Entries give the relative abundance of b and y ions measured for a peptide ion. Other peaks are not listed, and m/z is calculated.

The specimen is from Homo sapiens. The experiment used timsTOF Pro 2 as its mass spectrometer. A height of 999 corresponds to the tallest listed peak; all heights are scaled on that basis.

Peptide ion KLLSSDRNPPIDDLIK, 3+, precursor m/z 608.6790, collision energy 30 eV
- 260.197; 532 <y2>
- 373.281; 216 <y3>
- 455.766; 367 <y8^2>
- 457.756; 410 <b8^2>
- 488.308; 244 <y4>
- 506.283; 999 <b9^2>
- 590.838; 323 <y10^2>
- 603.335; 668 <y5>
- 644.361; 201 <b6>
- 648.351; 244 <y11^2>
- 691.867; 158 <y12^2>
- 716.419; 302 <y6>
- 726.378; 575 <b13^2>
- 735.383; 618 <y13^2>
- 782.920; 338 <b14^2>
- 791.925; 575 <y14^2>
- 813.472; 79 <y7>
- 839.462; 72 <b15^2>
- 848.467; 525 <y15^2>
- 910.524; 223 <y8>
- 914.505; 79 <b8>
- 1011.558; 352 <b9>
- 1564.833; 172 <b14>

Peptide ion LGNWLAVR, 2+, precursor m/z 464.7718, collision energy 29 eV
- 274.187; 76 <y2>
- 285.156; 107 <b3>
- 345.224; 533 <y3>
- 458.309; 999 <y4>
- 471.235; 207 <b4>
- 584.319; 34 <b5>
- 644.388; 369 <y5>
- 655.356; 64 <b6>
- 754.425; 73 <b7>
- 758.431; 268 <y6>
- 815.452; 505 <y7>

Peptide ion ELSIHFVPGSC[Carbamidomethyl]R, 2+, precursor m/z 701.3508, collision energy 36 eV
- 243.134; 109 <b2>
- 330.166; 44 <b3>
- 335.150; 129 <y2>
- 422.182; 190 <y3>
- 443.250; 133 <b4>
- 479.203; 218 <y4>
- 576.256; 999 <y5>
- 580.309; 303 <b5>
- 675.324; 987 <y6>
- 727.377; 473 <b6>
- 822.393; 930 <y7>
- 826.446; 372 <b7>
- 959.452; 194 <y8>
- 1072.536; 178 <y9>
- 1159.568; 251 <y10>

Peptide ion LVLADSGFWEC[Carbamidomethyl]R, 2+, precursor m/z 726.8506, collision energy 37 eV
- 213.160; 999 <b2>
- 326.244; 355 <b3>
- 335.150; 83 <y2>
- 397.281; 479 <b4>
- 464.192; 446 <y3>
- 512.308; 107 <b5>
- 599.340; 83 <b6>
- 650.271; 83 <y4>
- 797.340; 619 <y5>
- 803.430; 223 <b8>
- 854.361; 759 <y6>
- 941.393; 883 <y7>
- 1056.420; 818 <y8>
- 1118.552; 363 <b10>
- 1127.458; 553 <y9>
- 1240.542; 850 <y10>
- 1339.610; 479 <y11>

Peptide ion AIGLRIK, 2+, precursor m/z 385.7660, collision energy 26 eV
- 185.128; 146 <b2>
- 242.150; 104 <b3>
- 260.197; 136 <y2>
- 416.298; 282 <y3>
- 529.382; 165 <y4>
- 586.404; 999 <y5>
- 699.488; 29 <y6>

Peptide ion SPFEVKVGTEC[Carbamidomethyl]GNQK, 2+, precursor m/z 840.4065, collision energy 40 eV
- 332.160; 999 <b3>
- 461.203; 333 <b4>
- 560.271; 979 <b5>
- 606.266; 535 <y5>
- 688.366; 161 <b6>
- 787.435; 252 <b7>
- 836.357; 726 <y7>
- 893.378; 131 <y8>
- 945.504; 414 <b9>
- 992.447; 111 <y9>
- 1120.542; 101 <y10>
- 1219.610; 282 <y11>
- 1234.577; 636 <b11>
- 1348.653; 121 <y12>
- 1405.642; 262 <b13>
- 1495.721; 202 <y13>
- 1533.700; 101 <b14>

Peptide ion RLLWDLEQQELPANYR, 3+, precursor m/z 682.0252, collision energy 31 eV
- 270.192; 400 <b2>
- 310.661; 508 <y5^2>
- 338.182; 233 <y2>
- 383.277; 241 <b3>
- 399.237; 774 <b6^2>
- 452.225; 375 <y3>
- 463.758; 92 <b7^2>
- 523.262; 233 <y4>
- 527.788; 416 <b8^2>
- 559.783; 208 <y9^2>
- 569.356; 191 <b4>
- 591.817; 350 <b9^2>
- 620.315; 999 <y5>
- 656.338; 341 <b10^2>
- 684.383; 549 <b5>
- 712.880; 216 <b11^2>
- 733.399; 991 <y6>
- 761.407; 83 <b12^2>
- 797.467; 250 <b6>
- 862.442; 341 <y7>
- 926.509; 666 <b7>
- 935.478; 408 <b15^2>
- 990.500; 483 <y8>
- 1054.568; 100 <b8>
- 1182.627; 225 <b9>
- 1311.669; 216 <b10>
- 1424.753; 83 <b11>

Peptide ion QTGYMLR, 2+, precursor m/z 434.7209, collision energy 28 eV
- 288.203; 457 <y2>
- 419.243; 861 <y3>
- 582.307; 478 <y4>
- 639.328; 999 <y5>
- 740.376; 659 <y6>

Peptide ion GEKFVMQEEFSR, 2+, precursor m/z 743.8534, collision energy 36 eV
- 315.166; 485 <b3>
- 409.219; 534 <y3>
- 462.235; 999 <b4>
- 538.262; 708 <y4>
- 561.303; 630 <b5>
- 667.305; 776 <y5>
- 692.344; 252 <b6>
- 795.363; 601 <y6>
- 926.404; 553 <y7>
- 1025.472; 213 <y8>
- 1172.541; 630 <y9>
- 1300.635; 194 <y10>

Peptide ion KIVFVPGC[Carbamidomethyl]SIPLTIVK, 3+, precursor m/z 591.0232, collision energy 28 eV
- 246.181; 406 <y2>
- 335.729; 353 <y6^2>
- 359.265; 150 <y3>
- 460.313; 473 <y4>
- 488.323; 158 <b4>
- 494.768; 233 <b9^2>
- 573.397; 563 <y5>
- 587.392; 195 <b5>
- 592.839; 330 <y11^2>
- 670.450; 999 <y6>
- 741.466; 90 <b7>
- 783.534; 639 <y7>
- 901.496; 180 <b8>
- 988.528; 180 <b9>
- 1030.597; 75 <y9>
- 1184.671; 285 <y11>

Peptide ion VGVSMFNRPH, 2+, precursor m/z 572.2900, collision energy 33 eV
- 256.166; 999 <b3>
- 343.198; 368 <b4>
- 523.274; 528 <y4>
- 670.342; 539 <y5>
- 801.382; 574 <y6>
- 888.414; 551 <y7>
- 891.451; 230 <b8>
- 987.483; 333 <y8>
- 1044.504; 299 <y9>

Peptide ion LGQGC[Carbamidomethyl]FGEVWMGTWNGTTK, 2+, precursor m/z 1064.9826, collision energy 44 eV
- 299.171; 155 <b3>
- 406.230; 155 <y4>
- 516.224; 126 <b5>
- 520.273; 178 <y5>
- 663.292; 192 <b6>
- 706.352; 200 <y6>
- 720.313; 170 <b7>
- 864.421; 363 <y8>
- 948.424; 422 <b9>
- 995.461; 237 <y9>
- 1181.541; 999 <y10>
- 1265.544; 192 <b11>
- 1280.609; 148 <y11>
- 1409.652; 81 <y12>
- 1423.613; 74 <b13>
- 1466.673; 178 <y13>
- 1609.693; 96 <b14>
- 1613.742; 155 <y14>

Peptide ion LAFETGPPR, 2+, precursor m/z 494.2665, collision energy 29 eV
- 272.172; 265 <y2>
- 369.224; 252 <y3>
- 426.246; 135 <y4>
- 527.294; 999 <y5>
- 656.336; 369 <y6>
- 803.405; 530 <y7>
- 874.442; 295 <y8>